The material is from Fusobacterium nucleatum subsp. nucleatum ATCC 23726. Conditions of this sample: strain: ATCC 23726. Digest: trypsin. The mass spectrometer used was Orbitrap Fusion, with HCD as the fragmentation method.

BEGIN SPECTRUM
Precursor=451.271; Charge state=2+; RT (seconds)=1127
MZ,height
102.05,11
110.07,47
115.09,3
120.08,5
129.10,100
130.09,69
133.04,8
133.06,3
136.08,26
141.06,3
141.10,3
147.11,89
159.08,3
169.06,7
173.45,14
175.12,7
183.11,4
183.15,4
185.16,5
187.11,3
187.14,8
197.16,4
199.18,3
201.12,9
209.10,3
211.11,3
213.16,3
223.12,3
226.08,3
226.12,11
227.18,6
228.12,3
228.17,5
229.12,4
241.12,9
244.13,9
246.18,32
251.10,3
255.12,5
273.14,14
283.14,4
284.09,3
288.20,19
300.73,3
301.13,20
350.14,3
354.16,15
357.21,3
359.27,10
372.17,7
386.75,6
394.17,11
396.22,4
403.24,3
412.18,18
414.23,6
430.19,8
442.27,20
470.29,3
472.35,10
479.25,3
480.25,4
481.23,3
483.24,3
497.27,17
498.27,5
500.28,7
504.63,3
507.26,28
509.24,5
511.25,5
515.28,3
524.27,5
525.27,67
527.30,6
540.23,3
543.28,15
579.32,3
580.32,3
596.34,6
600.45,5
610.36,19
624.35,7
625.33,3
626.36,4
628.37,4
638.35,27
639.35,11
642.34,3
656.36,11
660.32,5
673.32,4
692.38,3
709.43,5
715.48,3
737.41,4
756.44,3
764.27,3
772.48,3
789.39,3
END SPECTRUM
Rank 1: EGDKIIVK
How sure: 0.99
Cleavages seen: 7 of 7
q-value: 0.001
Source protein: Efflux transporter, RND family, MFP subunit (HMPREF0397_1743, D5REV8)
Measured neutral mass: 900.527 Da
Fragment matches:
* 102.05 = a1
* 129.10 = y1-H2O
* 130.09 = y1-NH3
* 147.11 = y1
* 159.08 = a2
* 169.06 = b2-H2O
* 185.16 = internal IV-CO
* 199.18 = internal II-CO
* 213.16 = internal IV
* 227.18 = internal II
* 228.17 = y2-H2O
* 244.13 = internal DK
* 246.18 = y2
* 284.09 = b3-H2O
* 300.73 = y5++
* 357.21 = internal DKI
* 359.27 = y3
* 386.75 = y7++
* 412.18 = b4-H2O
* 414.23 = internal GDKI
* 430.19 = b4
* 442.27 = prec-H2O++
* 472.35 = y4
* 525.27 = b5-H2O
* 543.28 = b5
* 600.45 = y5
* 628.37 = a6
* 638.35 = b6-H2O
* 639.35 = b6-NH3
* 656.36 = b6
* 715.48 = y6
* 737.41 = b7-H2O
* 772.48 = y7